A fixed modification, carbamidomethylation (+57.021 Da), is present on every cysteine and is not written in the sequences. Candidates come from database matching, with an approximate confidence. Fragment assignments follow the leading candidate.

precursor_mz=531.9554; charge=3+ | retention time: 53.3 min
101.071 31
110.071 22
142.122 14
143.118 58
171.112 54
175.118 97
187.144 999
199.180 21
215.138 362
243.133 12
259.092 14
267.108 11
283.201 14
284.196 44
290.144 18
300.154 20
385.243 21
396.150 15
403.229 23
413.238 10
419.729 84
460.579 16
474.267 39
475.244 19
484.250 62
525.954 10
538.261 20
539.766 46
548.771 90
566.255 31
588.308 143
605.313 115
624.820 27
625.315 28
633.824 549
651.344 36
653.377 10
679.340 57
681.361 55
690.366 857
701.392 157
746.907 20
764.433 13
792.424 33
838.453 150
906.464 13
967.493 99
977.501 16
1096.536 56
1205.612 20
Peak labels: 110.071: immonium H | 143.118: internal LG-CO | 171.112: internal LG | 175.118: y1+ | 187.144: a2+ | 215.138: b2+ | 243.133: internal LE | 259.092: internal EE | 267.108: internal EH | 284.196: internal LLG | 290.144: y2+ | 300.154: internal GLE | 385.243: b4+ | 396.150: internal EEH | 403.229: y3+ | 413.238: internal LGLE | 419.729: y7++ | 460.579: y12+++ | 474.267: y4+ | 475.244: y8-H2O++ | 484.250: y8++ | 525.954: precursor-H2O+++ | 539.766: y9-H2O++ | 548.771: y9++ | 588.308: y5+ | 605.313: y10++ | 624.820: y11-H2O++ | 625.315: y11-NH3++ | 633.824: y11++ | 681.361: y12-H2O++ | 690.366: y12++ | 701.392: y6+ | 746.907: y13++ | 838.453: y7+ | 967.493: y8+ | 1096.536: y9+
Shortlist: {"TLLGLEEHLNALDR": "very strong, 99%"}
Modifications: none
Monoisotopic mass: 1592.8522 Da
Precursor error: -4.9 ppm
Cleavages seen: 13 of 13
Protein's organism: Homo sapiens
Measured neutral mass: 1592.844 Da
Order taken from the database: none

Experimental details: The specimen is from Homo sapiens. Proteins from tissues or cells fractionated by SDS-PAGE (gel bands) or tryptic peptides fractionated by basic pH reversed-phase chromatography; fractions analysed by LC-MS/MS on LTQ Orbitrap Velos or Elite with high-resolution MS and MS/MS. Sample details: clinical group: histologically normal; time: adult; material: liver; extract: basic reversed-phase peptide fractionation; method: basic reversed-phase fractionation, LTQ Orbitrap Velos; fraction: 18. Fragmentation mode: HCD.